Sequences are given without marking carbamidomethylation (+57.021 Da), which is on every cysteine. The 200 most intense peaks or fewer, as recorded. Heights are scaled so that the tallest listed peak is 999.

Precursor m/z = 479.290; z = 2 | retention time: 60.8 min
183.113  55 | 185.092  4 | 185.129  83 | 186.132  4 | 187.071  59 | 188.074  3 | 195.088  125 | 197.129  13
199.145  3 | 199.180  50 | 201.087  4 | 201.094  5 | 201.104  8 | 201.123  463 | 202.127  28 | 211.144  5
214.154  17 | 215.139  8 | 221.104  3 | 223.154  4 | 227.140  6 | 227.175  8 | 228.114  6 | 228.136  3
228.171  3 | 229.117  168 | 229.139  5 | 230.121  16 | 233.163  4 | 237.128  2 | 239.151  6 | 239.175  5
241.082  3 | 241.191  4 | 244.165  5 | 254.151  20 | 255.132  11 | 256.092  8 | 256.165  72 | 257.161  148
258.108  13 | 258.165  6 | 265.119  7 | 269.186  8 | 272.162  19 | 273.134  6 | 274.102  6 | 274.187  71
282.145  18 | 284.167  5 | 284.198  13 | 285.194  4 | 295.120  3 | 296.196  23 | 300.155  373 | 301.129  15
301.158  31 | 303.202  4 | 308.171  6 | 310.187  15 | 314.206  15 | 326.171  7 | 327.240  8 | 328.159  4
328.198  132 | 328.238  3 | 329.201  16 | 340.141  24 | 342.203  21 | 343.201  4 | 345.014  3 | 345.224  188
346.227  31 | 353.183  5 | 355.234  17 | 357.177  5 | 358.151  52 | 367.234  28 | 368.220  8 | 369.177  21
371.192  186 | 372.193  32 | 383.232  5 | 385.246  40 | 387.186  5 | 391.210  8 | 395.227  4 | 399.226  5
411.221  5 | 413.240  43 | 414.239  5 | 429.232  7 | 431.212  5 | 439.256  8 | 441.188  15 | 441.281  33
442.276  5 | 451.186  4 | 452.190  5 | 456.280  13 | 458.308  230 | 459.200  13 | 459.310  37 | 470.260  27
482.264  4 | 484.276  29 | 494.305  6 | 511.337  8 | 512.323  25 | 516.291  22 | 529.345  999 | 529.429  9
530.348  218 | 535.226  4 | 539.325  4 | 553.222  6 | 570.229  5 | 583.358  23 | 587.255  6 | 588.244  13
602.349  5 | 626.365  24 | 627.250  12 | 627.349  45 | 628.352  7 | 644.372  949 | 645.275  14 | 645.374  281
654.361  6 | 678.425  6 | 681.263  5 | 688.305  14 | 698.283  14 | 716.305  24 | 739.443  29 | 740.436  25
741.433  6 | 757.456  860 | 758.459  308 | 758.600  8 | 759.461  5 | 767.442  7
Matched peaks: 274.187 [y2], 345.224 [y3], 458.308 [y4], 529.345 [y5], 644.372 [y6], 757.456 [y7], 201.123 [b2], 314.206 [b3], 429.232 [b4], 257.161 [y2-NH3], 328.198 [y3-NH3], 441.281 [y4-NH3], 512.323 [y5-NH3], 626.365 [y6-H2O], 627.349 [y6-NH3], 739.443 [y7-H2O], 740.436 [y7-NH3], 183.113 [b2-H2O], 296.196 [b3-H2O], 411.221 [b4-H2O], 482.264 [b5-H2O], 185.129 [int AL], 187.071 [int DA], 199.180 [int LL-CO], 227.175 [int LL], 229.117 [int LD], 256.165 [int ALA], 284.198 [int LAV], 300.155 [int LDA], 342.203 [int LLD], 355.234 [int ALAV], 371.192 [int DALA], 413.240 [int LLDA], 186.132 [int AL 13C], 188.074 [int DA 13C], 202.127 [b2 13C], 230.121 [int LD 13C], 258.165 [y2-NH3 13C], 301.158 [int LDA 13C], 329.201 [y3-NH3 13C], 346.227 [y3 13C], 372.193 [int DALA 13C], 414.239 [int LLDA 13C], 459.310 [y4 13C], 530.348 [y5 13C], 628.352 [y6-NH3 13C], 645.374 [y6 13C], 741.433 [y7-NH3 13C], 758.459 [y7 13C], 759.461 [y7 13C2]
Putative peptide: SLLDALAVR, probability 99%
Modifications: none
Elemental formula: C42H76N12O13
Bond coverage: 6 of 8

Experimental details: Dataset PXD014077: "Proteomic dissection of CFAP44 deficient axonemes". Source species: Leishmania mexicana MHOM/GT/2001/U1103. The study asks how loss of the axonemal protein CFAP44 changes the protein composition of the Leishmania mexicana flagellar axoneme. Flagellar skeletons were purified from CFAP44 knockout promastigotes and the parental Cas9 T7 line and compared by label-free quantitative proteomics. Sample conditions: strain: MHOM/GT/2001/U1103 Cas9 T7; material: flagellar skeletons (axonemes) of promastigotes; genotype: parental (Cas9 T7); extract: detergent- and salt-insoluble flagellar skeleton fraction. Proteolysis: trypsin. Instrument: Q Exactive; fragmentation: HCD.